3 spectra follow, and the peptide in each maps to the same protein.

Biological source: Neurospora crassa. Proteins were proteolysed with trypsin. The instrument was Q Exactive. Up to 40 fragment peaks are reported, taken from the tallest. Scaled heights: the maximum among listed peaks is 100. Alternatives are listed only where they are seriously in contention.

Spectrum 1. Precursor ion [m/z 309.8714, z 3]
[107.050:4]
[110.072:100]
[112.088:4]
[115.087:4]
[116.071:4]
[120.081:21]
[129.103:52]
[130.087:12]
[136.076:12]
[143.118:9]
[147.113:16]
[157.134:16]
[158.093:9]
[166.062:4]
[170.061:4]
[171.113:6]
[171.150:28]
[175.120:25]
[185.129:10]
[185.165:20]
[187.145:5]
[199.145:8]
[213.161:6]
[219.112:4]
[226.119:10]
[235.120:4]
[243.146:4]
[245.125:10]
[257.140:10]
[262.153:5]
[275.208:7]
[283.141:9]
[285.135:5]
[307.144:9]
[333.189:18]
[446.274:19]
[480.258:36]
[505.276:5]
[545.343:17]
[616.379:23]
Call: VVLAVGNKK, 0.99
Fragment assignments: {"129.103": "y1-H2O+", "130.087": "y1-NH3+", "147.113": "y1+", "171.150": "a2+", "199.145": "b2+", "275.208": "y2+", "446.274": "y4+", "545.343": "y5+", "616.379": "y6+"}

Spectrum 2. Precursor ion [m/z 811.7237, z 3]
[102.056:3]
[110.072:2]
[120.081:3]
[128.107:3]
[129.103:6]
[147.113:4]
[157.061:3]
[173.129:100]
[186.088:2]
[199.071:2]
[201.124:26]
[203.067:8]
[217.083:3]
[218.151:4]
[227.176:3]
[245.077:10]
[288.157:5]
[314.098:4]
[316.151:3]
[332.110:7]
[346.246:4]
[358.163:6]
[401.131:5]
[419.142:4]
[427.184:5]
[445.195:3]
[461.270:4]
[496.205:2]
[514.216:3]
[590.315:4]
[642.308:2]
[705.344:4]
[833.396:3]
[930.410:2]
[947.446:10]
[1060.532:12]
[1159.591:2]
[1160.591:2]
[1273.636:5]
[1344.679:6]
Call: SLSDESLDELANVLNQDEDKAK, 0.99
Fragment assignments: {"102.056": "imm. E", "129.103": "y1-H2O+", "147.113": "y1+", "173.129": "a2+", "186.088": "internal AN", "199.071": "internal ES-H2O", "201.124": "b2+", "203.067": "internal SD", "217.083": "internal ES", "218.151": "y2+", "245.077": "internal DE", "288.157": "b3+", "314.098": "internal SDE-H2O", "316.151": "internal LSD", "332.110": "internal SDE", "346.246": "y3+", "358.163": "internal LDE", "419.142": "internal SDES", "445.195": "internal LSDE", "461.270": "y4+", "514.216": "b5-H2O+", "590.315": "y5+", "705.344": "y6+", "833.396": "y7+", "930.410": "y8-NH3+", "947.446": "y8+", "1060.532": "y9+", "1159.591": "y10+", "1160.591": "y10+ M+1", "1273.636": "y11+", "1344.679": "y12+"}

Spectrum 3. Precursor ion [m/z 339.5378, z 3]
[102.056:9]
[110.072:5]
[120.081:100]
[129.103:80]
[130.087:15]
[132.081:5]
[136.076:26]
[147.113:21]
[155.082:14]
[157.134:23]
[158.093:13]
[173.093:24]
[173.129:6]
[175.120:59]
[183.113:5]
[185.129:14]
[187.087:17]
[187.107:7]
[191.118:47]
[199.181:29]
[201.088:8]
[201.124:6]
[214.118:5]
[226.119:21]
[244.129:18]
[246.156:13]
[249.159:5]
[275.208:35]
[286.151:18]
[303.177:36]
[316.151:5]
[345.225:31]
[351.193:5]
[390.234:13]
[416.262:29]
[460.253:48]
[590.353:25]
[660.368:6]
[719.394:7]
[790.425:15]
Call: ILAESLDKK, 0.99
Fragment assignments: {"102.056": "imm. E", "129.103": "y1-H2O+", "130.087": "y1-NH3+", "147.113": "y1+", "187.107": "y3-NH3++", "199.181": "a2+", "275.208": "y2+", "351.193": "y6-H2O++", "390.234": "y3+", "590.353": "y5+", "719.394": "y6+", "790.425": "y7+"}

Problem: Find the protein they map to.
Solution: Nucleolar protein 56 (NCU06943, Q7S0H3).

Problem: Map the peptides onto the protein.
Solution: VVLAVGNKK (222-230), SLSDESLDELANVLNQDEDKAK (231-252), ILAESLDKK (290-298).

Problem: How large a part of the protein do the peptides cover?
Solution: Covered: 40 of 521 residues = 8%.